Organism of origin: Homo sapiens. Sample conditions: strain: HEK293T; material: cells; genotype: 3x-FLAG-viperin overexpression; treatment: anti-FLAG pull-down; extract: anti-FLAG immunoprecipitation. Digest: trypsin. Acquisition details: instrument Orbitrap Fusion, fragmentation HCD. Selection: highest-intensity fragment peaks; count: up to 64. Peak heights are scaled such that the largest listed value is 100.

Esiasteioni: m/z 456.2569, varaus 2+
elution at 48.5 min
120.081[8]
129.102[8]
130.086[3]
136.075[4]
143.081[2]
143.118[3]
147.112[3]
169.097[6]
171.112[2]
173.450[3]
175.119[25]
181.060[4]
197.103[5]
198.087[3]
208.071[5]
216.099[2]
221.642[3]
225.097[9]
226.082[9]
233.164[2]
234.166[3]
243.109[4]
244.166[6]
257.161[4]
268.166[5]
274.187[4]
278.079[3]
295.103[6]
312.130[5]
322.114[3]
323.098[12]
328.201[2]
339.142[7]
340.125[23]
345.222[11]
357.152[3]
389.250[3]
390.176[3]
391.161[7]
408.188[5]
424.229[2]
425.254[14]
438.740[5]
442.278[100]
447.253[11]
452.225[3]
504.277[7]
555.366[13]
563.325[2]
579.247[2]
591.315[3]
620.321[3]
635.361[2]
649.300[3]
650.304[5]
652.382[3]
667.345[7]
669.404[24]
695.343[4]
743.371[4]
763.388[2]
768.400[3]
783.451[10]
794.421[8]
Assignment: QNNLPAVR (confident)
Theoretical neutral mass: 910.4985 Da
Precursor error: +0.9 ppm
Intensity explained: 64%
Cleavages seen: 7 of 7
Species: Homo sapiens
Residues whose order the peaks leave open: none
Identified fragments:
120.081[8] <?>
129.102[8] <?>
130.086[3] <?>
136.075[4] <?>
143.081[2] <?>
143.118[3] <int. AV-CO>
147.112[3] <?>
169.097[6] <int. PA>
171.112[2] <int. AV>
173.450[3] <?>
175.119[25] <y1+>
181.060[4] <?>
197.103[5] <?>
198.087[3] <?>
208.071[5] <?>
216.099[2] <?>
221.642[3] <y4++>
225.097[9] <b2-H2O+>
226.082[9] <b2-NH3+>
233.164[2] <?>
234.166[3] <?>
243.109[4] <b2+>
244.166[6] <?>
257.161[4] <y2-NH3+>
268.166[5] <int. PAV>
274.187[4] <y2+>
278.079[3] <?>
295.103[6] <?>
312.130[5] <?>
322.114[3] <?>
323.098[12] <?>
328.201[2] <y3-NH3+>
339.142[7] <b3-H2O+>
340.125[23] <b3-NH3+>
345.222[11] <y3+>
357.152[3] <b3+>
389.250[3] <?>
390.176[3] <?>
391.161[7] <?>
408.188[5] <?>
424.229[2] <?>
425.254[14] <y4-NH3+>
438.740[5] <?>
442.278[100] <y4+>
447.253[11] <parent-H2O++>
452.225[3] <b4-H2O+>
504.277[7] <?>
555.366[13] <y5+>
563.325[2] <?>
579.247[2] <?>
591.315[3] <?>
620.321[3] <b6-H2O+>
635.361[2] <?>
649.300[3] <?>
650.304[5] <?>
652.382[3] <y6-NH3+>
667.345[7] <?>
669.404[24] <y6+>
695.343[4] <?>
743.371[4] <?>
763.388[2] <?>
768.400[3] <?>
783.451[10] <y7+>
794.421[8] <?>